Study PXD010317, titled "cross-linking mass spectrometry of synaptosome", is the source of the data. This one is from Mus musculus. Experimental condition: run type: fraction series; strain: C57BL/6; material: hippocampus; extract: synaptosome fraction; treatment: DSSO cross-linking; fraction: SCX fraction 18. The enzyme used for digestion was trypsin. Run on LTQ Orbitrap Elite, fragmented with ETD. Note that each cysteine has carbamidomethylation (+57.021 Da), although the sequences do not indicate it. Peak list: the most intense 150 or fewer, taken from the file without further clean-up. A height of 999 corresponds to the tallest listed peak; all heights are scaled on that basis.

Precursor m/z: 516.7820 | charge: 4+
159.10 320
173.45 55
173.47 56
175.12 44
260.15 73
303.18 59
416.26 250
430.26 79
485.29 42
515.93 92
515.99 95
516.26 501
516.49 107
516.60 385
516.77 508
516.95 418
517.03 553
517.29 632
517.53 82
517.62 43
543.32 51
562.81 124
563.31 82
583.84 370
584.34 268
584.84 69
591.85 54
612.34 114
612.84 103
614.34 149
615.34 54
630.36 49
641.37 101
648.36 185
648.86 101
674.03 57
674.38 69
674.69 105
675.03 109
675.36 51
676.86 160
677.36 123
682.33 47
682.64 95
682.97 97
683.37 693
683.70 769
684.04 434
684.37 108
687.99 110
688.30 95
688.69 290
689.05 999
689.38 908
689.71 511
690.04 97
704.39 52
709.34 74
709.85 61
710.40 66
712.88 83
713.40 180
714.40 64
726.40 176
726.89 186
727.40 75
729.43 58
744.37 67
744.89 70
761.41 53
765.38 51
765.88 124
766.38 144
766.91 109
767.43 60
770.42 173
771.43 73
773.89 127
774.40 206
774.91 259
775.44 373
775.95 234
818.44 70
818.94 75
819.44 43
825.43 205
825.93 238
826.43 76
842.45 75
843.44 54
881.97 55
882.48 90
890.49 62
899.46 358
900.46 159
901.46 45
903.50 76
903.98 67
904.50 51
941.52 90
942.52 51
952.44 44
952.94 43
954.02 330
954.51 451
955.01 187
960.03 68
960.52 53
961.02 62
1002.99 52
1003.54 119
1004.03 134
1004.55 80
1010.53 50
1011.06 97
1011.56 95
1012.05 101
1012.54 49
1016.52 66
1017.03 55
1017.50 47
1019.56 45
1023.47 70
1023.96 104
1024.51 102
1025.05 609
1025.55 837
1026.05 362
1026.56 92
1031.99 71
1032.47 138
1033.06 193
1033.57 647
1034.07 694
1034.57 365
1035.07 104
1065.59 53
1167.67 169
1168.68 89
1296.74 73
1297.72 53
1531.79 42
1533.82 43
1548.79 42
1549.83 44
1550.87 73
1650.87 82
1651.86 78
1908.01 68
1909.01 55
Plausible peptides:
1. ERIQPEEKPVEVSPAVTR, 0.99
PTMs: none
Molecular formula: C89H150N26O30
Precursor mass error: -1.1 ppm
Share of listed intensity explained: 28%
Bonds covered: 14 of 17
Source protein: Spartin (Spart, Q8R1X6)
Annotated peaks: 159.10 z1; 175.12 y1; 260.15 z2; 303.18 c2; 416.26 c3; 430.26 z4; 543.32 y5; 562.81 c9^2+; 563.31 c9^2+ isotope; 583.84 z11^2+; 584.34 z11^2+ isotope; 584.84 z11^2+ 2nd isotope; 612.34 c10^2+; 612.84 c10^2+ isotope; 614.34 z6; 615.34 z6+H; 630.36 y6; 641.37 c5; 648.36 z12^2+; 648.86 z12^2+ isotope; 712.88 z13^2+; 713.40 z7; 714.40 z7 isotope; 726.40 c12^2+; 726.89 c12^2+ isotope; 727.40 c12^2+ 2nd isotope; 729.43 y7; 761.41 z14^2+; 770.42 c6; 771.43 c6 isotope; 818.44 c14^2+; 818.94 c14^2+ isotope; 819.44 c14^2+ 2nd isotope; 825.43 z15^2+; 825.93 z15^2+ isotope; 826.43 z15^2+ 2nd isotope; 842.45 z8; 881.97 z16^2+; 899.46 c7; 900.46 c7 isotope; 901.46 c7 2nd isotope; 903.50 c16^2+; 941.52 z9; 942.52 z9+H; 954.02 c17^2+; 954.51 c17^2+ isotope; 955.01 c17^2+ 2nd isotope; 960.03 z17^2+; 960.52 z17^2+ isotope; 961.02 z17^2+ 2nd isotope; 1167.67 z11+H; 1168.68 z11+H isotope; 1650.87 z15+H